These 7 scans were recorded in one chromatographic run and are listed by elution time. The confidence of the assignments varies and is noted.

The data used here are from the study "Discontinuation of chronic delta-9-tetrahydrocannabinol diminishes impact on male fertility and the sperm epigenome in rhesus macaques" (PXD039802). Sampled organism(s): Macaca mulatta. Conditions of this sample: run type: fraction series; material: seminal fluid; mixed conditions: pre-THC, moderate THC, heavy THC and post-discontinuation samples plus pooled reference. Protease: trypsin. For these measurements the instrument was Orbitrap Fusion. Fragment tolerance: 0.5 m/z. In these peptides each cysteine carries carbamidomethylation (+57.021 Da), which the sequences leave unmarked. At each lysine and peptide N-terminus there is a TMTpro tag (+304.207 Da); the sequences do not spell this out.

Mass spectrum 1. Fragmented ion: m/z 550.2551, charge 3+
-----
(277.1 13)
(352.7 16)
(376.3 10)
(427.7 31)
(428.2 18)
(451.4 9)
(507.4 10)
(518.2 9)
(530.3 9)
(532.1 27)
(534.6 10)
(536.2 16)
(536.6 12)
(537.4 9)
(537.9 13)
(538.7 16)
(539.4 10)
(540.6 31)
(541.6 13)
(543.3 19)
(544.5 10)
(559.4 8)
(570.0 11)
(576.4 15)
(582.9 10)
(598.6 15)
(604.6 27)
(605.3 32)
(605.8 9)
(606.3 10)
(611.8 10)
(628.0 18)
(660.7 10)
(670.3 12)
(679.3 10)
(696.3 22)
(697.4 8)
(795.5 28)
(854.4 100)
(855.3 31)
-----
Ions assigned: y5 at 670.3 | y7 +PS at 854.4 | y7 2+ at 427.7 | b1 +A at 376.3 | b2 +C at 536.2 | b3 +C at 696.3 | b4 +V at 795.5 | b8 2+ at 611.8 | b3 isotope at 697.4 | y7 isotope at 855.3
Proposed peptide: ACCVPSNEDHR 99%
Elemental formula: C59[13C]7H106N20[15N]2O23S2
Precursor mass error: +1.0 ppm
Intensity explained: 39%
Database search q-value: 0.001

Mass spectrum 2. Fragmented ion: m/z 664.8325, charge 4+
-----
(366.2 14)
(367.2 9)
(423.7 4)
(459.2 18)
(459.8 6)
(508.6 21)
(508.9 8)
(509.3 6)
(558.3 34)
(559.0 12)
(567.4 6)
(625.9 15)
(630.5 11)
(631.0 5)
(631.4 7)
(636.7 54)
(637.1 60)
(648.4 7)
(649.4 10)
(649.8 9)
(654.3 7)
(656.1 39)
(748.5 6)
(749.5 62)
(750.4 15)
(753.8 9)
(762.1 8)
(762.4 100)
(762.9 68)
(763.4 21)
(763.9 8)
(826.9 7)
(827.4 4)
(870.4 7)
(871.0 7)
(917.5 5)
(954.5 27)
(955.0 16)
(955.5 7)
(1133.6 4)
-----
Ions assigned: y13 2+ at 762.4 | y13 3+ at 508.6 | y14 2+ +E at 826.9 | y15 2+ +S at 870.4 | y17 2+ +PA at 954.5 | y17 3+ at 636.7 | b5 at 648.4 | b6 +T at 749.5 | b8 +PA at 917.5 | b8 2+ at 459.2 | b10 +SE at 1133.6 | y11-H2O 2+ at 654.3 | b6 isotope at 750.4
Proposed peptide: GGAGTTPASEPTPPAPHEEHQQR 60%; or something unlisted 40%

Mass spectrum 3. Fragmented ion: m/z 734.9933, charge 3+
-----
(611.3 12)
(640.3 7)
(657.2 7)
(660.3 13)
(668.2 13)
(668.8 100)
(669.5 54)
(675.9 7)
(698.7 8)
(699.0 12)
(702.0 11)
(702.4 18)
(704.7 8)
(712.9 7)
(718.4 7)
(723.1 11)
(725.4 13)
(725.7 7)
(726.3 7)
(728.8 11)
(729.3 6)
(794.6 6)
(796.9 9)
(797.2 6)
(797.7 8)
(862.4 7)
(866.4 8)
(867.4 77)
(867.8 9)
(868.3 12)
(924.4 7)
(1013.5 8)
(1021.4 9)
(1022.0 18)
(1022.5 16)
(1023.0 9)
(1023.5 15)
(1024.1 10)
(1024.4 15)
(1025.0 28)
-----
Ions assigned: y2 +CK at 611.3 | y3 +N at 725.4 | y4 +H at 862.4 | y5 +C at 1022.5 | y7 2+ +PC at 640.3 | y8 2+ +G at 668.8 | b5 at 867.4 | b6 +G at 924.4 | b7 +P at 1021.4 | b11 2+ at 796.9
Proposed peptide: AECSDGPCCHNCK 99%
Elemental formula: C74[13C]14H141N23[15N]4O30S4
Precursor mass error: +0.4 ppm
Intensity explained: 42%
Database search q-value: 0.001

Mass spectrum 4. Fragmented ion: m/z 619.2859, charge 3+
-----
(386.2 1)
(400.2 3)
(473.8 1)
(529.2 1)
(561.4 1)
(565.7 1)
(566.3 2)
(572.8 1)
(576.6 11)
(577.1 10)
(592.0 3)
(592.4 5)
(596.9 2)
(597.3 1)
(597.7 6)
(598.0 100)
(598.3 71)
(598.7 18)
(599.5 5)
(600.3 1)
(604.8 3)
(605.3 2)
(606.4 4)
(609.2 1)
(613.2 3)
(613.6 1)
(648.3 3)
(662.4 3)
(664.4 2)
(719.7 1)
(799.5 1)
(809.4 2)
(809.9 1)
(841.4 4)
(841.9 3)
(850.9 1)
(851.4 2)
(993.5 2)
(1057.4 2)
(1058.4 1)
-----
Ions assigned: y9 2+ at 598.0 | y10 2+ +T at 648.3 | b3 +QQT at 662.4 | b7 2+ at 596.9 | b11 2+ at 841.4
Proposed peptide: QQTHM[+15.9949]MDVM[+15.9949]QDR 60%; or QQTHMM[+15.9949]DVM[+15.9949]QDR 15%; or QQTHM[+15.9949]M[+15.9949]DVMQDR 10%
These differ only in where the modification sits.

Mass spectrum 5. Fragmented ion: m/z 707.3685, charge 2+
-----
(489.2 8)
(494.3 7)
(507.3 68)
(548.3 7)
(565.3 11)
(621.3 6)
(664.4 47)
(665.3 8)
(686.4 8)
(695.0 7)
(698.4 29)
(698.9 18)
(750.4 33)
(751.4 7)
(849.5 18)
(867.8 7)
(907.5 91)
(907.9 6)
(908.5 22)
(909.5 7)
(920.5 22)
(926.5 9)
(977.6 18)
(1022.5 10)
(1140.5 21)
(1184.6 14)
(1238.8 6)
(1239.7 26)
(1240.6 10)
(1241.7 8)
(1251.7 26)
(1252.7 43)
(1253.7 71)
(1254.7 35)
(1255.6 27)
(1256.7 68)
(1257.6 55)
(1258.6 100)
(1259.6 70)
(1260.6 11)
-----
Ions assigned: y4 at 494.3 | y5 +A at 565.3 | y6 +V at 664.4 | y8 +NE at 907.5 | y9 +D at 1022.5 | b2 +SD at 507.3 | b3 +N at 621.3 | b4 +E at 750.4 | b5 +V at 849.5 | b6 +A at 920.5 | b7 +G at 977.6 | b8 +Y at 1140.5 | b9 +V at 1239.7 | y5-NH3 at 548.3 | b2-H2O at 489.2 | prec-H2O 2+ at 698.4 | y6 isotope at 665.3 | b4 isotope at 751.4 | b9 isotope at 1240.6
Proposed peptide: SDNEVAGYVR 99%
Elemental formula: C54[13C]7H97N15[15N]2O21
Precursor mass error: +0.3 ppm
Intensity explained: 42%
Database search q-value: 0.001

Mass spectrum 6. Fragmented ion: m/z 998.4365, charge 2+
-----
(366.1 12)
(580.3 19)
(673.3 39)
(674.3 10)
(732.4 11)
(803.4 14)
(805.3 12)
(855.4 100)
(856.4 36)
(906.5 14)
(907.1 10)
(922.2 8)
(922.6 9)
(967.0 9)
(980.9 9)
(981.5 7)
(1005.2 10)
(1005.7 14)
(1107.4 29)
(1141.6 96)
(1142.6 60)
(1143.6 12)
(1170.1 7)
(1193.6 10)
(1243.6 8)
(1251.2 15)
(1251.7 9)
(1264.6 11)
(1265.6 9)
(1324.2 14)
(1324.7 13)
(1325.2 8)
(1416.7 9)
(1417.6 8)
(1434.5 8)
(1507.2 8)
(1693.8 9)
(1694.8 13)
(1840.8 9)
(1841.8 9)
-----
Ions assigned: y7 at 732.4 | y8 +A at 803.4 | y12 at 1141.6 | y14 +CD at 1416.7 | b2 +CD at 580.3 | b4 +CD at 855.4 | b8 at 1193.6 | b9 +A at 1264.6 | b13 at 1693.8 | b4 isotope at 856.4 | y12 isotope at 1142.6 | b9 isotope at 1265.6 | y14 isotope at 1417.6
Proposed peptide: CDCDPAGIAGPCDAGR 90%
Elemental formula: C72[13C]7H127N23[15N]2O29S3
Precursor mass error: +0.8 ppm
Intensity explained: 55%
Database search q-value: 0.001

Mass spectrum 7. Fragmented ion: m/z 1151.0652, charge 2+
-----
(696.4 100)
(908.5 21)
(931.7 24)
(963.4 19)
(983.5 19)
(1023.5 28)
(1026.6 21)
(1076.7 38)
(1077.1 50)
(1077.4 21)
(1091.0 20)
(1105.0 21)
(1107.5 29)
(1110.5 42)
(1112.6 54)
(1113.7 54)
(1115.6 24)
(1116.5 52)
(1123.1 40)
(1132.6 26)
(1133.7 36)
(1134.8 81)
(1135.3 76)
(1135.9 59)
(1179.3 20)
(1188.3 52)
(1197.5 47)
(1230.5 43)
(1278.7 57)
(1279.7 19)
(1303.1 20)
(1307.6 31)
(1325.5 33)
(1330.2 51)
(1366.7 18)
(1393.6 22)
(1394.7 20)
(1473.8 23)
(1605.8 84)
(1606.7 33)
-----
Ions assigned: y11 at 1278.7 | y12 +D at 1393.6 | y14 +PD at 1605.8 | b3 +LYD at 696.4 | b5 +PD at 908.5 | b6 +D at 1023.5 | y11 isotope at 1279.7 | y12 isotope at 1394.7 | y14 isotope at 1606.7
Proposed peptide: LYDPDDGFITVDENDIR 60%; or something unlisted 40%